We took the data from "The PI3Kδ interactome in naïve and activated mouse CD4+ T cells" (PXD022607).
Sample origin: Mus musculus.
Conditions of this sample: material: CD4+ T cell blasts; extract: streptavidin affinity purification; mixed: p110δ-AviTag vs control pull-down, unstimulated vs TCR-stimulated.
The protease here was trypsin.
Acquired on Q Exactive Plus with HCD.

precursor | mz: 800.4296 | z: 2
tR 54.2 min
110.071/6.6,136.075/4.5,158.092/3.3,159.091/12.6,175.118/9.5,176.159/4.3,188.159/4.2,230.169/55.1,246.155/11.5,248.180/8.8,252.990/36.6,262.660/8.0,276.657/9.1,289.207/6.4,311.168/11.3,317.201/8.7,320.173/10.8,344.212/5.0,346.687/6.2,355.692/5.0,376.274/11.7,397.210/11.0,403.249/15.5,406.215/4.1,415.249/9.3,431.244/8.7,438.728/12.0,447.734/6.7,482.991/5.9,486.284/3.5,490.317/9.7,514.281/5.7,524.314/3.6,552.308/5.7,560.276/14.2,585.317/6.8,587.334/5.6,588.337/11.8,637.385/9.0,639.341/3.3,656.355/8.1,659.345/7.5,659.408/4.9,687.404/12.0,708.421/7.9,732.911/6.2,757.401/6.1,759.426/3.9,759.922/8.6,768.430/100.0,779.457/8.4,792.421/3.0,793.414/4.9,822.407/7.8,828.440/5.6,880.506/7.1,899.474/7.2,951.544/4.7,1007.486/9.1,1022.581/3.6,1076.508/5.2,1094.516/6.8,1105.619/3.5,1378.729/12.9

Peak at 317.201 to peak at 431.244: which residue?
The spacing comes out at 114.043. That corresponds to asparagine (N), residue mass 114.043.

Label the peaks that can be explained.
376.274	y1
490.317	y2
637.385	y3
708.421	y4
779.457	y5
880.506	y6
951.544	y7
1022.581	y8
585.317	y9++
317.201	b1
431.244	b2
1105.619	y9-CH4SO
514.281	b3-CH4SO
656.355	b5-CH4SO
757.401	b6-CH4SO
828.440	b7-CH4SO
899.474	b8-CH4SO
289.207	a1
403.249	a2
768.430	p-CH4SO++
230.169	cleaved tag

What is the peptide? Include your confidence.
[TMT6plex]-SNM[Oxidation]AATAAFNK[TMT6plex]
Estimated probability: 99%

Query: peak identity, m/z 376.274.
It is y1 at m/z 376.274: the last residue (K), charge 1+.

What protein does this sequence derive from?
Phosphatidylinositol 4,5-bisphosphate 3-kinase catalytic subunit delta isoform (Pik3cd, O35904), residues 841 to 851 (other genes whose proteins hold it: 1).